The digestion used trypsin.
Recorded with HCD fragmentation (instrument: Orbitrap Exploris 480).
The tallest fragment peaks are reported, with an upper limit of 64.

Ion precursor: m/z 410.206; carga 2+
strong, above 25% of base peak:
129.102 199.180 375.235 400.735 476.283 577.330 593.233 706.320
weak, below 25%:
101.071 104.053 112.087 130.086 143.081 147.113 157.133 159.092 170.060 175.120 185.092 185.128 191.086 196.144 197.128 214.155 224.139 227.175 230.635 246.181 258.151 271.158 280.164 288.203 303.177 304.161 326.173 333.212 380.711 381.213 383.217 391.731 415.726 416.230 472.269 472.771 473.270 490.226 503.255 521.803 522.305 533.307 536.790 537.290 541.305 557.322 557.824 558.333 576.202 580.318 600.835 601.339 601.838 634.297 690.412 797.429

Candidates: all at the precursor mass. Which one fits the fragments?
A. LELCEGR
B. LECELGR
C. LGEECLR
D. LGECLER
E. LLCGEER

E = LLCGEER. Matched ions (b and y): 2 for A, 2 for B, 3 for C, 3 for D and 6 for E.

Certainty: 99%
Matched peaks:
y1 175.120
y2 304.161
y4 490.226
y5 593.233
y6 706.320
b2 227.175
y5-NH3 576.202
a2 199.180
imm. R-NH3 112.087
Likely also present: QLTTSIR [z=2] - y2 288.203, y3 375.235, y4 476.283, y5 577.330, y6 690.412